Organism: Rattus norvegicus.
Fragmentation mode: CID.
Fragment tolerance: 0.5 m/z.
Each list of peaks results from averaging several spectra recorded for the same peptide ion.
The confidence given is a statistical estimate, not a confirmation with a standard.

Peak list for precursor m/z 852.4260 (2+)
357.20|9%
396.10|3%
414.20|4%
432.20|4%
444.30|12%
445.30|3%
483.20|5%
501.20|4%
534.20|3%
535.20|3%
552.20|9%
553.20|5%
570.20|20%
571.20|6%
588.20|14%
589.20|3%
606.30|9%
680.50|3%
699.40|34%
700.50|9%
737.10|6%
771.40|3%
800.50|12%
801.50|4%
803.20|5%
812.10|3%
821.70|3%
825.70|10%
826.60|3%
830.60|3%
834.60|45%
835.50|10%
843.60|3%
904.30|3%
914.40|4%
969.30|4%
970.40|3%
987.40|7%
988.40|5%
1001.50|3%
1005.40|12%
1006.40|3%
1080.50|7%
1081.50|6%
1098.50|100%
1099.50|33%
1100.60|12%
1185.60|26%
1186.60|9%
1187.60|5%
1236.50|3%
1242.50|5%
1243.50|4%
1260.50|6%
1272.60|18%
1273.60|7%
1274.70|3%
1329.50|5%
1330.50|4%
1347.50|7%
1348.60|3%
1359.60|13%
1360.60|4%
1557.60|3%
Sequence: SGSLSSSPSNTPSASPLK - very high, 99%
PTMs: none
Calculated monoisotopic mass: 1702.8374 Da
Bonds covered: 11 of 17
Source protein: Ankyrin-3 (Ank3, O70511)
Order not fixed by the main ion series: S1-L4, P12-A14, P16-L17
Peak annotations: y3 = 357.20, y4 = 444.30, y7 = 699.40, y8 = 800.50, y9 = 914.40, y10 = 1001.50, y11 = 1098.50, y12 = 1185.60, y13 = 1272.60, y14 = 1359.60, y14^2+ = 680.50, b5 = 432.20, b7 = 606.30, b10 = 904.30, b11 = 1005.40, b14 = 1260.50, b15 = 1347.50, b17 = 1557.60, y11-H2O = 1080.50, b5-H2O = 414.20, b7-H2O = 588.20, b11-H2O = 987.40, b14-H2O = 1242.50, b15-H2O = 1329.50, y4 isotope = 445.30, y7 isotope = 700.50, y8 isotope = 801.50, b11 isotope = 1006.40, y11 isotope = 1099.50, y12 isotope = 1186.60, y13 isotope = 1273.60, b15 isotope = 1348.60, y14 isotope = 1360.60